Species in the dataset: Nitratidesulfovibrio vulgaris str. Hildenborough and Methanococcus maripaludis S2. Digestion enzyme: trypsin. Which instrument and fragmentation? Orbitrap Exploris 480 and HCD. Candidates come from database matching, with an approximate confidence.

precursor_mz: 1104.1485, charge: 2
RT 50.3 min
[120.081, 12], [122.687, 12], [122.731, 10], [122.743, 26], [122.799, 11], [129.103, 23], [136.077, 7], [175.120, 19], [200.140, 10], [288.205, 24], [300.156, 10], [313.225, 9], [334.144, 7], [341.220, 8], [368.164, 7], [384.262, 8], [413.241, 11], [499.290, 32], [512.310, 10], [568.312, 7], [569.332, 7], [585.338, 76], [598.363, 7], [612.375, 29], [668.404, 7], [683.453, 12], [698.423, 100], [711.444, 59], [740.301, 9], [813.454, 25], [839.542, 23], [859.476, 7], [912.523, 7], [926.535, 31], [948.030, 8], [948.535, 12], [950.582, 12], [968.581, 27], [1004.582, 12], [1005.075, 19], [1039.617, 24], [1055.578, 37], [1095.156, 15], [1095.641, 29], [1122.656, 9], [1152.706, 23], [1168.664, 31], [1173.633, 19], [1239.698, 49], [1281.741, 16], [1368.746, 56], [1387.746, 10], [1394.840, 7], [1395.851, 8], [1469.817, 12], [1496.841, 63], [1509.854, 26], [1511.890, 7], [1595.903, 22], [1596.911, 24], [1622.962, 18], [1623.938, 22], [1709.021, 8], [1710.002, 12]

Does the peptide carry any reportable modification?
The answer is no.

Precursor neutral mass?
With 1.00728 as the proton mass, (m/z − 1.00728) × 2 = 2206.282 Da.

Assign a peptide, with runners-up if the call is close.
- AKLADLVKEALELDIPAELR (prob. 99%)

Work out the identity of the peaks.
175.120,y1
200.140,b2
288.205,y2
300.156,int. LAD
313.225,b3
384.262,b4
413.241,int. LADL
499.290,b5
568.312,y5-NH3
585.338,y5
612.375,b6
683.453,a7
698.423,y6
711.444,b7
813.454,y7
839.542,b8
912.523,y16²⁺
926.535,y8
948.030,y17²⁺
948.535,y17²⁺ isotope
968.581,b9
1004.582,y18²⁺
1005.075,y18²⁺ isotope
1039.617,b10
1055.578,y9
1152.706,b11
1168.664,y10
1239.698,y11
1281.741,b12
1368.746,y12
1394.840,b13
1395.851,b13 isotope
1496.841,y13
1509.854,b14
1595.903,y14
1596.911,y14 isotope

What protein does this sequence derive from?
Pyruvate:ferredoxin oxidoreductase (poR, Q726T1, Nitratidesulfovibrio vulgaris), residues 888 to 907.

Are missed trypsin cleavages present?
2 skipped, after K2 and K8.

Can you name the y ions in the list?
y1, y2, y5, y6, y7, y8, y9, y10, y11, y12, y13, y14, y16, y17 and y18.

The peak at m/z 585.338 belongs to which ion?
At m/z 585.338: y5, corresponding to the last 5 residues (PAELR), charge 1+.